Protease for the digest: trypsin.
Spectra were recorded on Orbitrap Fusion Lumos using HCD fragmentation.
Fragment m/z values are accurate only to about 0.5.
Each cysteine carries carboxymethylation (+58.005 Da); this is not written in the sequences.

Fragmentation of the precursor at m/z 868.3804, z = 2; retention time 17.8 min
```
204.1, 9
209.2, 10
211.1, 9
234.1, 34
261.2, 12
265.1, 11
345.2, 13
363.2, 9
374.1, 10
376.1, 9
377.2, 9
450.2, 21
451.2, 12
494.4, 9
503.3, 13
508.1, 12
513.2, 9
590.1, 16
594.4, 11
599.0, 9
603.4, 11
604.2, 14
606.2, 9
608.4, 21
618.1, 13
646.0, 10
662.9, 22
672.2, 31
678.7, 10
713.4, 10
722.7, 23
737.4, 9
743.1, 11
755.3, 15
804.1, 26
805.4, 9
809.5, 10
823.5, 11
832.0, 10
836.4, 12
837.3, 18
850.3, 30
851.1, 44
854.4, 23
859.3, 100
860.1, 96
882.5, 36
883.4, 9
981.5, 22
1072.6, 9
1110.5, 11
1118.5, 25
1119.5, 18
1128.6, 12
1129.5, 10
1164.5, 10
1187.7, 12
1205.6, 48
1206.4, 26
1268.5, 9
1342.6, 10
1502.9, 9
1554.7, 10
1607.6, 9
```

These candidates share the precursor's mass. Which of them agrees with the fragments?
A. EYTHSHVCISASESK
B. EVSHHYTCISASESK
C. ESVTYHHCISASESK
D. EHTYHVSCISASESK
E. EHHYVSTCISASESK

It is A, EYTHSHVCISASESK.

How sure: very high
What each peak is: 234.1 = y2+; 363.2 = y3+; 450.2 = y4+; 882.5 = y8+; 981.5 = y9+; 1118.5 = y10+; 1205.6 = y11+; 603.4 = y11++; 1342.6 = y12+; 672.2 = y12++; 804.1 = y14++; 755.3 = b6+; 854.4 = b7+; 1128.6 = b9+; 345.2 = y3-H2O+; 376.1 = b3-H2O+; 513.2 = b4-H2O+; 737.4 = b6-H2O+; 836.4 = b7-H2O+; 1110.5 = b9-H2O+; 1268.5 = b11-H2O+; 265.1 = a2+; 503.3 = a4+ or y5-H2O+; 608.4 = y6+ or b10++; 859.3 = precursor-H2O++; 883.4 = y8+ iso1; 1119.5 = y10+ iso1; 1129.5 = b9+ iso1; 1206.4 = y11+ iso1